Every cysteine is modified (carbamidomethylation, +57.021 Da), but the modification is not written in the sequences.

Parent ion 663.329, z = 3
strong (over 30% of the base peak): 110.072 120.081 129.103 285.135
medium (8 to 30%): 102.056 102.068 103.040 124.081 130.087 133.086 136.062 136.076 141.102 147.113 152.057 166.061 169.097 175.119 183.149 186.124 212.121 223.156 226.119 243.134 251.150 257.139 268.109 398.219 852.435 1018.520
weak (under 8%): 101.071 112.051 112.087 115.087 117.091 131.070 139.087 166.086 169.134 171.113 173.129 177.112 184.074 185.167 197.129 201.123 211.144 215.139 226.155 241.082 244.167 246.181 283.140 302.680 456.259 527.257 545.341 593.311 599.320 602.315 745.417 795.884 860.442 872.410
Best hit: FHIEEEGKGTDAEGNKVK, 0.99
Modified residues: none
Explained intensity: 60%
Backbone bonds with an ion: 10 of 17
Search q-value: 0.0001
Protein match: Phosphoglycerate kinase (pgk-1, P38667)
Protein's organism: Neurospora crassa
Neutral mass: 1986.965 Da
Order taken from the database: F1-H2, G7-K8, G9-T10, A12-E13, G14-K16
Assignments: 102.056 -> immonium E, 110.072 -> immonium H, 120.081 -> immonium F, 129.103 -> y(1)-H2O, 130.087 -> y(1)-NH3, 147.113 -> y(1), 186.124 -> internal GK, 215.139 -> internal IE-CO, 223.156 -> internal HI-CO, 243.134 -> internal IE, 246.181 -> y(2), 251.150 -> internal HI, 257.139 -> a(2), 285.135 -> b(2), 398.219 -> b(3), 527.257 -> b(4), 545.341 -> y(5), 593.311 -> y(12)-H2O²⁺, 602.315 -> y(12)²⁺, 745.417 -> y(7), 795.884 -> y(15)²⁺, 852.435 -> y(16)²⁺, 860.442 -> y(8), 1018.520 -> y(10)

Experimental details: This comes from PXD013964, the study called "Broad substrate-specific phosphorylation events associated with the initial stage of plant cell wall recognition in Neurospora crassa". Source organism: Neurospora crassa. Digestion of the proteins employed trypsin. Data acquired on Q Exactive.